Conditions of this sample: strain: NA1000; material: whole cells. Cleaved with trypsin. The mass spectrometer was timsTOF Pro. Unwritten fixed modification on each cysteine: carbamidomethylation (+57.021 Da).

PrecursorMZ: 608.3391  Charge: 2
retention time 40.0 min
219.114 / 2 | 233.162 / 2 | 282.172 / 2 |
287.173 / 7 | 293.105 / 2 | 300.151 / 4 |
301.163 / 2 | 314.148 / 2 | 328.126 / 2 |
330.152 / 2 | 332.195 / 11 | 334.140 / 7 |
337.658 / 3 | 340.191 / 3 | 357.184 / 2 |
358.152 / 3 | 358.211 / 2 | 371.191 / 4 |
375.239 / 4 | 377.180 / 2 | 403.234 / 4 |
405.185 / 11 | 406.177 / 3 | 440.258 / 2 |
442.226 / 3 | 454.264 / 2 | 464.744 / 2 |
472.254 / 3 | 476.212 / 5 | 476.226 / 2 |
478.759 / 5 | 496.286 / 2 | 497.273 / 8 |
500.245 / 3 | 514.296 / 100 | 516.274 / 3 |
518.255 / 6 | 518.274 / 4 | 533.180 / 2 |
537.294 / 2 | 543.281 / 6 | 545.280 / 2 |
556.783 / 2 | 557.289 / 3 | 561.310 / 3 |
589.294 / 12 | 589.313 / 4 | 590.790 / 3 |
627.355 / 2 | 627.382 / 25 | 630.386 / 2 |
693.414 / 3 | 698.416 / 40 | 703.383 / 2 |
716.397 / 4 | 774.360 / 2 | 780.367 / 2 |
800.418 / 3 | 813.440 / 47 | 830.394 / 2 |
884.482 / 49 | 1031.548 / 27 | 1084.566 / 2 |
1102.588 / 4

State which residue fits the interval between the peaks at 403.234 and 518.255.
A gap of 115.021 fits aspartate (D), residue mass 115.027.

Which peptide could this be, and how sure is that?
{"LAFADAIPLER": "firm"}

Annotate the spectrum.
internal AF	219.114
internal DAI	300.151
b3	332.195
internal FAD	334.140
internal ADAI	371.191
a4	375.239
b4	403.234
y4-H2O	496.286
y4-NH3	497.273
b5-H2O	500.245
y4	514.296
y9++	516.274
b5	518.255
y10-NH3++	543.281
b6	589.294
y5	627.382
y6	698.416
y7	813.440
y8	884.482
y9	1031.548
y10-H2O	1084.566
y10	1102.588

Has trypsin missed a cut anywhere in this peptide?
No missed sites.